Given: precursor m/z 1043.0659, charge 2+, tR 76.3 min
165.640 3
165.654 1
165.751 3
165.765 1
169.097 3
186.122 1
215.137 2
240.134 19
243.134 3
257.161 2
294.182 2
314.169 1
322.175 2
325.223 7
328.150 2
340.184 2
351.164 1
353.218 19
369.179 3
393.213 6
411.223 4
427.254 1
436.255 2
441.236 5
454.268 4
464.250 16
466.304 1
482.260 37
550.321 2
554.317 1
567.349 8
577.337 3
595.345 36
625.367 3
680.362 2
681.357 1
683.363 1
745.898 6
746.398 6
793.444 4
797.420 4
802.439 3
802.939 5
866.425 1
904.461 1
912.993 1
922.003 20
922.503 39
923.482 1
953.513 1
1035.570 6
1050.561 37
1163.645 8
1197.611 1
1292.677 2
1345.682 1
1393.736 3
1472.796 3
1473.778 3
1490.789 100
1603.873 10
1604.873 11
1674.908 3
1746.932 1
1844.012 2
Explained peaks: 1490.789 = y14, 922.503 = y18^2 13C, 482.260 = b5, 1050.561 = y10, 595.345 = b6, 922.003 = y18^2, 240.134 = int(PAA), 353.218 = int(LPAA), 464.250 = b5-18, 1604.873 = y15 13C, 1603.873 = y15, 567.349 = a6, 1163.645 = y11, 746.398 = y14^2 13C, 393.213 = b4-18, 745.898 = y14^2, 1035.570 = b10, 802.939 = y15^2 13C, 441.236 = int(LPTE), 793.444 = b8, 411.223 = b4, 454.268 = a5, 797.420 = y7, 1674.908 = y16, 625.367 = y5, 169.097 = int(PA), 577.337 = b6-18, 1393.736 = y13, 243.134 = b2, 802.439 = y15^2, 1292.677 = y12, 340.184 = b3, 294.182 = y2, 328.150 = int(PTE), 215.137 = a2, 322.175 = b3-18, 912.993 = y18-18^2, 953.513 = y9
Suggested sequence: ELPAALPTEIPGVGDLAFFK
Assignment confidence: 99%
Calculated monoisotopic mass: 2084.1194 Da; Precursor mass error: -1.0 ppm; Matched intensity: 89%; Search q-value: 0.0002; Source protein: U2 snRNP component prp10 (prp10, Q10178); Species: Schizosaccharomyces pombe; Neutral mass: 2084.117 Da; Order not fixed by the main ion series: E1-L2, G12-V13, G14-D15, L16-F18, F19-K20

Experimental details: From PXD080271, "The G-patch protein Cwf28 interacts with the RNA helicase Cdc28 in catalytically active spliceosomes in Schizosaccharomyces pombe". In terms of species, the sample is from Schizosaccharomyces pombe. Experimental condition: strain: h- cwf28-TAP::KanMX4; genotype: Cwf28 C-terminally TAP-tagged; material: tandem affinity purification eluate from cells; treatment: bait: Cwf28-TAP; medium: YE + 5S, 32 °C; extract: tandem affinity purification, tryptic digest. The digesting enzyme was trypsin. For these measurements the instrument was LTQ Orbitrap Elite and fragmentation was done by HCD.